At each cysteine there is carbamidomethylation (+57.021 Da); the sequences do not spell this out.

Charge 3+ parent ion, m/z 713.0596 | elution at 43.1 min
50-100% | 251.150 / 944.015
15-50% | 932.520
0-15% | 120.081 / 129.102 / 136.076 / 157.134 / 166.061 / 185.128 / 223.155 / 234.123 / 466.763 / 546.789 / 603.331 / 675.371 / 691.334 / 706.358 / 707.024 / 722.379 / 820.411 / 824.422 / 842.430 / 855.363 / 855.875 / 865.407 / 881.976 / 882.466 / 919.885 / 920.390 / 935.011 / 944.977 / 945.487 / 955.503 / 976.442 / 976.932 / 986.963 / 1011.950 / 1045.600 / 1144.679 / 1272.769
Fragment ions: 722.38: y6; 932.52: y8 +PL; 466.76: y8^2; 1045.60: y9 +I; 1144.68: y10 +V; 1272.77: y11 +K; 944.02: y17^2; 251.15: b2 +LH; 865.41: b8; 546.79: b10^2 +KV; 603.33: b11^2 +I; 935.01: y17-H2O^2; 223.16: a2; 120.08: F immonium
Candidates:
1. LHPSDDSIKVIPLTTFTPR (good)
PTMs: none; Chemical formula: C97H157N25O29; Error: -0.4 ppm

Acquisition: Conditions of this sample: run type: standard. Tandem mass spectra were obtained by HCD. Sample: chemically synthesised peptides.